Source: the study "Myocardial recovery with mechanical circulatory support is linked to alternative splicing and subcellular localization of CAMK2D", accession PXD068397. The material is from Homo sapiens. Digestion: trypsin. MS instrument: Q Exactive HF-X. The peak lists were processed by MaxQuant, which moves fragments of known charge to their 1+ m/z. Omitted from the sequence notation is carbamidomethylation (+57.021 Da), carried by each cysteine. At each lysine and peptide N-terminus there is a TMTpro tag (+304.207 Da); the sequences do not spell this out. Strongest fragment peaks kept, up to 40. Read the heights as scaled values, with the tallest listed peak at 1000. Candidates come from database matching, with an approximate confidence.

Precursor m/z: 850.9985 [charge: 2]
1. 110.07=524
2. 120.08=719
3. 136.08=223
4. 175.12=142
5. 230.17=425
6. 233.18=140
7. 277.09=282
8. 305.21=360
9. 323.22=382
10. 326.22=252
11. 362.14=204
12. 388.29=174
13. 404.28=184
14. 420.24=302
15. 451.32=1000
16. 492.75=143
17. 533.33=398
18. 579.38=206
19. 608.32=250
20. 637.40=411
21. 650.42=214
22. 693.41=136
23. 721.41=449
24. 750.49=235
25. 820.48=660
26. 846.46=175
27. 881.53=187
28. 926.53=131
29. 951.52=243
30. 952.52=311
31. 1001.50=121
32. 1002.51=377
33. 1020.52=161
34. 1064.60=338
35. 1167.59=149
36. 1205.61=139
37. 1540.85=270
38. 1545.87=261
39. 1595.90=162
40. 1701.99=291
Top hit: DTSLVMLWK - secure
Chemical formula: C66[13C]14H131N13[15N]4O20S; Precursor error: -0.2 ppm; Matched intensity: 39%; Bond coverage: 7 of 8; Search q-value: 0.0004; Residues whose order the peaks leave open: T2-S3
Fragment annotation: y1 451.32; y2 637.40; y3 750.49; y4 881.53; b1 420.24; b3 608.32; b4 721.41; b5 820.48; b6 951.52; b7 1064.60; a4 693.41; whole tag 305.21